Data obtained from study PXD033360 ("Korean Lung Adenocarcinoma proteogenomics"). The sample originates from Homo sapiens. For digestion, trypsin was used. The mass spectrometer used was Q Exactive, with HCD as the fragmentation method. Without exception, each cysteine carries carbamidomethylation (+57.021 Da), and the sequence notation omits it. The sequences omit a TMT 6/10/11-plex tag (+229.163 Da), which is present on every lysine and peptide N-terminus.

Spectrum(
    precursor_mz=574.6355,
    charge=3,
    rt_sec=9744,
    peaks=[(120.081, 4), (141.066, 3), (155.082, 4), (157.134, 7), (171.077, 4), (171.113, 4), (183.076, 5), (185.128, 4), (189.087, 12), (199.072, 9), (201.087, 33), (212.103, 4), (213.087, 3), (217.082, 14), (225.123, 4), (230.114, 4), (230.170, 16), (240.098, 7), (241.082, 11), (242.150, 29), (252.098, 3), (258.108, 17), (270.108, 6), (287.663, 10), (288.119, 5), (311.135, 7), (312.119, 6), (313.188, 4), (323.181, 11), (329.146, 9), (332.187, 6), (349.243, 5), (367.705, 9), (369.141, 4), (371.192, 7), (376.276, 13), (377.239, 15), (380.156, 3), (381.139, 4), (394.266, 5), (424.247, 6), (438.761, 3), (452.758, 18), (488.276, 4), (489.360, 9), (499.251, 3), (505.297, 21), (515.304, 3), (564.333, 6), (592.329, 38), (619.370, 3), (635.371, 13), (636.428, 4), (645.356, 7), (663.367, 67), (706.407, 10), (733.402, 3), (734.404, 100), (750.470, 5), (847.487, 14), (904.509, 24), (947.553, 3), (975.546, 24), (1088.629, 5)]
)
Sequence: FQSAAIGALQEASEA
Reliability: 0.99
Also possible: -
Chemical formula: C72[13C]4H121N18[15N]O26 | Calculated monoisotopic mass: 1720.8835 Da | Precursor error: +0.7 ppm | Cleavages seen: 9 of 14 | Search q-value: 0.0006 | Peptide ends: one end was not made by the enzyme
Identified fragments:
ion	m/z
b5	734.404
b4	663.367
b3	592.329
y2-H2O	201.087
LQ internal	242.150
b7	904.509
b8	975.546
b2	505.297
QE internal	258.108
intact tag	230.170
b1	377.239
b6	847.487
SE internal	217.082
a4	635.371
SE-CO internal	189.087
a5	706.407
SE-H2O internal	199.072
QEA internal	329.146
AI-CO internal	157.134
QEA-H2O internal	311.135
QE-H2O internal	240.098
b4-H2O	645.356
LQE internal	371.192
a3	564.333
b9	1088.629
y3-H2O	288.119
a1	349.243
SAA internal	230.114
AI internal	185.128
IG internal	171.113
Imm-F	120.081
ALQ internal	313.188
SAA-H2O internal	212.103
a8	947.553